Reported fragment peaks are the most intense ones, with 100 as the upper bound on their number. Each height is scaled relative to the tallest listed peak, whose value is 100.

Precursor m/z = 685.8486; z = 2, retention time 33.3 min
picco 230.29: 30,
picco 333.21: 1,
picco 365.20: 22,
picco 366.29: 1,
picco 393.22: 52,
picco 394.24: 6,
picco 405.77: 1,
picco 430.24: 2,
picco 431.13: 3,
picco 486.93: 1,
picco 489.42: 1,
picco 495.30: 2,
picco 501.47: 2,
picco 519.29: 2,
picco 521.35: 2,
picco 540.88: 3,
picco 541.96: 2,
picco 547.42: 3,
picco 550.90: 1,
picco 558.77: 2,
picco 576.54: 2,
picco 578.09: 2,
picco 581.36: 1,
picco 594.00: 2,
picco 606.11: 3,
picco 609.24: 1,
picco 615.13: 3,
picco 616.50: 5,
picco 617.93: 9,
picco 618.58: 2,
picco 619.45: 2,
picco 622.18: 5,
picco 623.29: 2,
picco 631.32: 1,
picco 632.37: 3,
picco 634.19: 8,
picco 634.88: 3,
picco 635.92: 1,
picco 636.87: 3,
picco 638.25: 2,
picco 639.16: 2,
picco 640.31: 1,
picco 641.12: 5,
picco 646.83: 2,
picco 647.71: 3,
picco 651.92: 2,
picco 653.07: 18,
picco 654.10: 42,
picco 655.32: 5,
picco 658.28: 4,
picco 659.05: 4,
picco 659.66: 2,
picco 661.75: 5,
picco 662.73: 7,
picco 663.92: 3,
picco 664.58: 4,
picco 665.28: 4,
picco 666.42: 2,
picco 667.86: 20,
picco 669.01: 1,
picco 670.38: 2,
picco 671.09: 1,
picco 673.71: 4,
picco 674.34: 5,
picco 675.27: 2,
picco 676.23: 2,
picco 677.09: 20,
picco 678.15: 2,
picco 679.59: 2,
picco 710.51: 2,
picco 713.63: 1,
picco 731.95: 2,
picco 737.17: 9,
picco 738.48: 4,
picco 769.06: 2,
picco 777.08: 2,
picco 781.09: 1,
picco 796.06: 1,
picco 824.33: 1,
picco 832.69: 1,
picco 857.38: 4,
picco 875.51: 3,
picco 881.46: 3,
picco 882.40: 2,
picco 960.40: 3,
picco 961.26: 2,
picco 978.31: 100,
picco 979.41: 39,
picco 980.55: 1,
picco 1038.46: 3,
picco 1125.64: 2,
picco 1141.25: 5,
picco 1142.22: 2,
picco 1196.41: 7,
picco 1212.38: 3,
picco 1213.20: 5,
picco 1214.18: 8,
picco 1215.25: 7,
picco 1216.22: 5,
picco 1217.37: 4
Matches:
- [TMT6plex]-YPGSPGSYSAR - high
PTMs: a TMT 6/10/11-plex tag on the N-terminus; Molecular formula: C58[13C]4H92N15[15N]O19; Theoretical neutral mass: 1369.6829 Da; Intensity explained: 42%; Bonds covered: 4 of 10; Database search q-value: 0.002; Protein: Glutaminyl-peptide cyclotransferase (Qpct, Q9CYK2); Location: 79-89; Protein's organism: Mus musculus; Order not fixed by the main ion series: P2-S4, P5-Y8, S9-A10
Ion assignments: 365.20 = a1 | 393.22 = b1 | 394.24 = b1+i | 622.18 = y6-H2O | 623.29 = y6-H2O+i | 634.19 = b4 | 737.17 = y7 | 857.38 = b7-H2O | 960.40 = y10-H2O | 978.31 = y10 | 979.41 = y10+i | 1038.46 = b8 | 1196.41 = b10

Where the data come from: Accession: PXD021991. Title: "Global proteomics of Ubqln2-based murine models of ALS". Species in the dataset: Homo sapiens and Mus musculus. The study asks how loss or mutation of the proteasome shuttle UBQLN2, linked to familial ALS/FTD, changes the proteome of mouse neural tissue. This dataset is one TMT10-plex of hippocampus from Ubqln2 knockout and wild-type littermate male mice. It was split into 12 high-pH reversed-phase fractions, each analysed by SPS-MS3. The sample: material: hippocampus; tmt channels: Ubqln2 knockout and wild type littermates mixed; method: TMT10-plex SPS-MS3, Orbitrap Fusion; fraction: 5. Digest: trypsin. MS/MS fragmentation: CID. Fragment tolerance: 0.5 m/z.